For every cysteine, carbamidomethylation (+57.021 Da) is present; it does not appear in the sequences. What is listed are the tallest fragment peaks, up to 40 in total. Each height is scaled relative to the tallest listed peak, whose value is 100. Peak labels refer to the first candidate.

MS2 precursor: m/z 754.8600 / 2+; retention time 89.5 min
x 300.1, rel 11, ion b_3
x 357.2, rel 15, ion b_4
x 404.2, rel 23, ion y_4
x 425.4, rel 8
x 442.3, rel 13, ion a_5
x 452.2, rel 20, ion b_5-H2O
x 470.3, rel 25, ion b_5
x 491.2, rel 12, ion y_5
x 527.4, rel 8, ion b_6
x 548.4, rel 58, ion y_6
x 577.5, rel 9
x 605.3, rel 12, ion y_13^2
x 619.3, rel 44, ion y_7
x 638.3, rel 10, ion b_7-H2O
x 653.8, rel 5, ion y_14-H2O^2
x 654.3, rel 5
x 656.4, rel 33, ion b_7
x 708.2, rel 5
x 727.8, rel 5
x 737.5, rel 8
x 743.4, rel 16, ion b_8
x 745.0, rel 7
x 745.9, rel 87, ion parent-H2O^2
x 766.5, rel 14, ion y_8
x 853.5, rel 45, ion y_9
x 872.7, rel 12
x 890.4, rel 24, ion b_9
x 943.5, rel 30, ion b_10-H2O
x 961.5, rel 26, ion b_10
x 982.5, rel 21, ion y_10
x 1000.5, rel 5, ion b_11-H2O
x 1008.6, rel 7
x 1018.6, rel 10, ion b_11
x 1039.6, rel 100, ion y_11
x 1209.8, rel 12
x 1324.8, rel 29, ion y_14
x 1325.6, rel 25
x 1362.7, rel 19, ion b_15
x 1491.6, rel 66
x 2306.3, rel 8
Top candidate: ALN(deam)GLGESFAGSDAAK
Est. probability: 98%
Formula: C64H101N17O25 | Theoretical neutral mass: 1507.7155 Da | Backbone bonds with an ion: 12 of 15 | Neutral mass: 1507.705 Da

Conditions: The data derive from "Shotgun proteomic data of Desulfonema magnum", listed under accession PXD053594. The biological source of the sample is Desulfonema magnum str. Montpellier. Sample details: material: cells; medium: butyrate; extract: whole-cell lysate, in-solution tryptic digest (shotgun). The protein sample was treated with trypsin for digestion. Mass spectrometer used: Bruker Daltonics amaZon series. The fragment scans are low resolution (about ±0.5 m/z).